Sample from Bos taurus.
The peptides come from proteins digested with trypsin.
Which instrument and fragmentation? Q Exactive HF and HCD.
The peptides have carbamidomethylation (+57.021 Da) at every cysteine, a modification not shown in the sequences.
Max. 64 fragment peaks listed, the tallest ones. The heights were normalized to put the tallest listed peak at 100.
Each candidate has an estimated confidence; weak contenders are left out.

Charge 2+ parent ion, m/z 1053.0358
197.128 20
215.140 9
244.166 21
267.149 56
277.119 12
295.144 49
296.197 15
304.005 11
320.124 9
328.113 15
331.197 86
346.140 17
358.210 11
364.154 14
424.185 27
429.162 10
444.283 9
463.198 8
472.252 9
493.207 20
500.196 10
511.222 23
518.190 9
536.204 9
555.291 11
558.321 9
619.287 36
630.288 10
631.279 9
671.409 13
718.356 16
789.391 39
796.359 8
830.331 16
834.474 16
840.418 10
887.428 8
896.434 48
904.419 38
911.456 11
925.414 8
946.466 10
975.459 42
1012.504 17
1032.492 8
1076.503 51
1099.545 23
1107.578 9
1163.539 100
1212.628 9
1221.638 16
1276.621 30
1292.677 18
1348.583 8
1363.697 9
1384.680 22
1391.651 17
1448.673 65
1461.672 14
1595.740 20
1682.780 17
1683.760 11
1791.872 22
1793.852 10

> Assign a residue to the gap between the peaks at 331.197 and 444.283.
The distance between the peaks is 113.086, which fits the residue mass of leucine or isoleucine (L/I), 113.084.

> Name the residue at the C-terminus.
Residue: lysine (K).

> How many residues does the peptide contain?
Its length is 19 residues.

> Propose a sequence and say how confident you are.
LTVPDDTAANCIYLNIPSK
Certainty: high

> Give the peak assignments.
197.128 (b2-H2O), 215.140 (b2), 296.197 (b3-H2O), 328.113 (int PDD), 331.197 (y3), 429.162 (int PDDT), 444.283 (y4), 558.321 (y5), 671.409 (y6), 834.474 (y7), 887.428 (y16-H2O++), 896.434 (y16++), 1107.578 (y9), 1221.638 (y10), 1292.677 (y11), 1363.697 (y12), 1791.872 (y16)

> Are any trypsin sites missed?
None.

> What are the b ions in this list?
b2.

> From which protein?
N(G),N(G)-dimethylarginine dimethylaminohydrolase 1 (DDAH1, P56965), residues 212 to 230.

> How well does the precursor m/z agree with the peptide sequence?
We calculate m/z 1053.0328, so the error is +2.8 ppm.